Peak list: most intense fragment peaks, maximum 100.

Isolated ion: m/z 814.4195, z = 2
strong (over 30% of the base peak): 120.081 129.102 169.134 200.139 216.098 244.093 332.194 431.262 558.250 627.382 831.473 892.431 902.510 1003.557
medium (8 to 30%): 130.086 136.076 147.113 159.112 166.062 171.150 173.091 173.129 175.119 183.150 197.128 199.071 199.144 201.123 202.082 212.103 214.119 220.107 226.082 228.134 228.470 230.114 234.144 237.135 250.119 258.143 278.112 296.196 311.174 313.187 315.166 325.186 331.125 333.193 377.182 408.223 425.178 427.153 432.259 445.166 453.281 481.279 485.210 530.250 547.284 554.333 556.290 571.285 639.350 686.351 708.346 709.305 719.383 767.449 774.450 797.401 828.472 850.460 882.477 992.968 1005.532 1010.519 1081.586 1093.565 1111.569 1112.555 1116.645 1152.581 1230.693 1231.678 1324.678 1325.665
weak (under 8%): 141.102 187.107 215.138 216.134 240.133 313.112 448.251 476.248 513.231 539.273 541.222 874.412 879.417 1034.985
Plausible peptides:
1. VVNYFIPSHYFGGK (almost certain)
Mods: none
Calculated monoisotopic mass: 1626.8195 Da
Bonds covered: 8 of 13
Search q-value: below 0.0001
Protein: E3 ubiquitin-protein ligase SHPRH (SHPRH, Q149N8)
Position in protein: 407-420
Precursor neutral mass: 1626.824 Da
Stretches of unproven order: F5-I6, P7-S8, F11-G13
Assignments:
  120.081 F immonium
  129.102 y1-H2O
  130.086 y1-NH3
  136.076 Y immonium
  147.113 y1
  171.150 a2
  187.107 y2-NH3
  199.144 b2
  313.187 b3
  377.182 VNY internal
  408.223 y4
  448.251 a4
  476.248 b4
  571.285 y5
  708.346 y6
  874.412 y8-H2O
  892.431 y8
  1152.581 y10
Apparently also in the isolation window: NESNIKPVQTVNITAGFPVVGQK/3 at m/z 814.11, with b2 244.093, b3 331.125, y3 332.194, y4 431.262, b4 445.166, b5 558.250, y6 627.382, y7 774.450, y8 831.473, y9 902.510, y10 1003.557, b9 1010.519, b10 1111.569, y11 1116.645, b12 1324.678

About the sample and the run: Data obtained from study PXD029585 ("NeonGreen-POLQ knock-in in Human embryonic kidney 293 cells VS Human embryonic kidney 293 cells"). The sample was obtained from Homo sapiens. The sample: strain: HEK-293T; material: nuclear extract; extract: mNeonGreen-Trap immunoprecipitation. Proteins were proteolysed with trypsin. Mass spectrometer: Orbitrap Exploris 480. Fragmentation method: HCD.